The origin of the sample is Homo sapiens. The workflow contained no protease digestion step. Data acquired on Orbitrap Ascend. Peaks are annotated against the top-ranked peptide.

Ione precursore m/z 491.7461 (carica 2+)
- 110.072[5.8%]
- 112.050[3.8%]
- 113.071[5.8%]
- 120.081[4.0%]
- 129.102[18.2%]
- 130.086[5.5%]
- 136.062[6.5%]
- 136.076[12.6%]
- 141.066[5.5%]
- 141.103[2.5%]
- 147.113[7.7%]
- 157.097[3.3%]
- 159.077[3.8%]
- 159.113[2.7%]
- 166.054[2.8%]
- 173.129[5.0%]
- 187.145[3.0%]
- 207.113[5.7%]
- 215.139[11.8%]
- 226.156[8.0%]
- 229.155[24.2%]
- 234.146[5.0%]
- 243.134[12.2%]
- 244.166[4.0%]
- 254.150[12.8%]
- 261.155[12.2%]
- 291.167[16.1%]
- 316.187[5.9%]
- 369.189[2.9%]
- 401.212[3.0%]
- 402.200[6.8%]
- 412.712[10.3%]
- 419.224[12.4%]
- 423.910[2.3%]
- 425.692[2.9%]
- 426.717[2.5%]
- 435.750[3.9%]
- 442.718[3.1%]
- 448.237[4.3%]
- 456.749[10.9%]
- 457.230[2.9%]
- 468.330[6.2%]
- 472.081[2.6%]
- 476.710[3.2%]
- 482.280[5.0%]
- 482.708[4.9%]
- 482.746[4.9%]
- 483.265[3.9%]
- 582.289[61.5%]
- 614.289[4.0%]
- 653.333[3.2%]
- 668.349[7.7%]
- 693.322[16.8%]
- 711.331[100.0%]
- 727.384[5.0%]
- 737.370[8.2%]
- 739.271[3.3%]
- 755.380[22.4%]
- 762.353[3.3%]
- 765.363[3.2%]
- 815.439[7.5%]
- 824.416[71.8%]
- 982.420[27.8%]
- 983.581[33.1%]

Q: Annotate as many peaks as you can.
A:
147.113 y1 +K
234.146 y2 +S
291.167 y3 +G
419.224 y4 +Q
582.289 y5 +Y
711.331 y6 +E
824.416 y7 +L
412.712 y7++
159.077 b2 +GT
129.102 y1-H2O
130.086 y1-NH3
401.212 y4-H2O
402.200 y4-NH3
693.322 y6-H2O
141.066 b2-H2O
254.150 b3-H2O
244.166 a3
482.746 p-H2O++
187.145 TL-CO internal
215.139 TL internal
243.134 LE internal
136.076 Imm-Y

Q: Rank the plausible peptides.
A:
  GTLEYQGSK (prob. 0.99)
Apparently also in the isolation window: APQRSQSPL, 2+, precursor 492.27. Ions: y2 229.155, y3 316.187, b6 668.349, b7 755.380, y7 815.439